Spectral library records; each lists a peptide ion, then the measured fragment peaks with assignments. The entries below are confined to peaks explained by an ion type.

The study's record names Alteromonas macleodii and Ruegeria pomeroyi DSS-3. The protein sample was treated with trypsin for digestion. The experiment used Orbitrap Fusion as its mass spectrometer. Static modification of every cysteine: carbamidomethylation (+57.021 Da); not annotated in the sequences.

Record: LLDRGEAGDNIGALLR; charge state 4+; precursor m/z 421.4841
1041.505;72 "b10", 927.446;396 "b9", 812.422;63 "b8", 529.345;999 "y5", 472.323;168 "y4", 401.288;290 "y3",
288.204;257 "y2", 271.177;64 "y2-NH3", 244.092;159 "int AGD", 242.149;224 "int IGA", 227.175;134 "b2", 199.181;329 "a2",
175.119;939 "y1", 158.092;246 "y1-NH3"
Conf.: very high